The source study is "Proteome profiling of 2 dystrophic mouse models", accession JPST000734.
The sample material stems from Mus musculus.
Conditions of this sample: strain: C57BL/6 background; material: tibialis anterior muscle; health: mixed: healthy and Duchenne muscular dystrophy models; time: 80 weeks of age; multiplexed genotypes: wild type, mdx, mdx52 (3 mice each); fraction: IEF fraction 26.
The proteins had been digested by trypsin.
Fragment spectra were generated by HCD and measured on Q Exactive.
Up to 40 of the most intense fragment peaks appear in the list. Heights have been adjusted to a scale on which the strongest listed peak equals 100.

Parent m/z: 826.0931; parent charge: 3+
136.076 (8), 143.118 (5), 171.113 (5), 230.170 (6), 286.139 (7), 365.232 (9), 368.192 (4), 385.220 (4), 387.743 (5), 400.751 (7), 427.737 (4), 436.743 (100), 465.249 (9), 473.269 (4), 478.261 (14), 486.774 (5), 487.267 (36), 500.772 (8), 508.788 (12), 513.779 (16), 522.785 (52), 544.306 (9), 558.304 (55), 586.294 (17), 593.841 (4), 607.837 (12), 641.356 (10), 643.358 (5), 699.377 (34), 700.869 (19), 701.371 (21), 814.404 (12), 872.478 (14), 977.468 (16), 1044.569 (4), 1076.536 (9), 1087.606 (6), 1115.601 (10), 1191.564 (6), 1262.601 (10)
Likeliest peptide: [TMT6plex]-RGTGGVDTAAVADVYDISNID[Dehydrated]R (75%)
Fragment ions:
136.076 8 immonium Y
143.118 5 internal AV-CO
171.113 5 internal AV
230.170 6 whole tag
286.139 7 internal VAD
365.232 9 none
368.192 4 y3-NH3
385.220 4 y3
387.743 5 none
400.751 7 none
427.737 4 b7-H2O^2
436.743 100 b7^2
465.249 9 none
473.269 4 none
478.261 14 b8-H2O^2
486.774 5 none
487.267 36 b8^2
500.772 8 none
508.788 12 none
513.779 16 b9-H2O^2
522.785 52 b9^2
544.306 9 none
558.304 55 b10^2
586.294 17 y5
593.841 4 none
607.837 12 b11^2
641.356 10 b5-NH3
643.358 5 b12^2
699.377 34 y6
700.869 19 b13^2
701.371 21 b13^2 iso1
814.404 12 y7
872.478 14 b7
977.468 16 y8
1044.569 4 b9
1076.536 9 y9
1087.606 6 a10
1115.601 10 b10
1191.564 6 y10
1262.601 10 y11